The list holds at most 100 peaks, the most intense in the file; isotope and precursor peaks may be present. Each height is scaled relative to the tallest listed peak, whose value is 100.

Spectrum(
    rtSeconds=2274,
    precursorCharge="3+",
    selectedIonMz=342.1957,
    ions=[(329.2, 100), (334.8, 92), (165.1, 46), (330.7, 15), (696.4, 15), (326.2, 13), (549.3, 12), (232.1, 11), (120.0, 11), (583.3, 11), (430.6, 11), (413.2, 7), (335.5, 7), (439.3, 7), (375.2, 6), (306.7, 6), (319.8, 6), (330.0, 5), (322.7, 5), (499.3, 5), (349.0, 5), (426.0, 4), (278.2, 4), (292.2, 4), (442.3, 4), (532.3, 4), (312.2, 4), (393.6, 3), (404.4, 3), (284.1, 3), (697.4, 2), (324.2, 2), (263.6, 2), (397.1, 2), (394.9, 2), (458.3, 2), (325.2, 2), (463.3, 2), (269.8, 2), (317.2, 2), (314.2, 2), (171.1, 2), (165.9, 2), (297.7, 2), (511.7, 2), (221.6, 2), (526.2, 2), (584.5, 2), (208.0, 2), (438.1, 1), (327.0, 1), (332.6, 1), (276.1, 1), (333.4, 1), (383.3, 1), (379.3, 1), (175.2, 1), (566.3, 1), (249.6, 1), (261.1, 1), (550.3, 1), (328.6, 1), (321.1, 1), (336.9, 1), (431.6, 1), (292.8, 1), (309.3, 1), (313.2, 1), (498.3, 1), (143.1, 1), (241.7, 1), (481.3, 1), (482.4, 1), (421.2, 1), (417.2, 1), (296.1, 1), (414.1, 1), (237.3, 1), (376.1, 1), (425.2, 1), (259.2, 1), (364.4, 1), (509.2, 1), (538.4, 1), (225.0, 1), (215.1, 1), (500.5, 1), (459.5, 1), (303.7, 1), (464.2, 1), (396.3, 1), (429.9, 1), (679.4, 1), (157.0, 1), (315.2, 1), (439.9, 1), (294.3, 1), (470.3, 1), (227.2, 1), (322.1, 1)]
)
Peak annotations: 232.1 (y2); 329.2 (y3); 165.1 (y3++); 442.3 (y4); 499.3 (y5); 306.7 (y6++); 375.2 (y7++); 439.3 (y8++); 413.2 (b3); 263.6 (b4++); 583.3 (b5); 292.2 (b5++); 696.4 (b6); 397.1 (b7++); 426.0 (b8++); 312.2 (y3-NH3); 120.0 (imm F); 414.1 (b3 iso1); 500.5 (y5 iso1); 584.5 (b5 iso1); 697.4 (b6 iso1)
Candidate sequences:
* FQHLGLPGR (near certain, 99%)
Mods: none; Elemental formula: C47H73N15O11; Calculated mass: 1023.5614 Da; Bond coverage: 8 of 8

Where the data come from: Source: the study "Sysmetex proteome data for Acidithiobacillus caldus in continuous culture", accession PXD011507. The sample comes from Acidithiobacillus caldus. Recorded for this sample: strain: DSM 8584; genome: GCF_000175575.2; setting: axenic continuous culture, 38 °C; medium: Mackintosh basal salt medium with 5 mM potassium tetrathionate, pH 2.0. Proteins were proteolysed with trypsin. The instrument was LTQ Orbitrap Elite, and the fragmentation method was CID. Expect fragment mass errors of up to 0.5 m/z.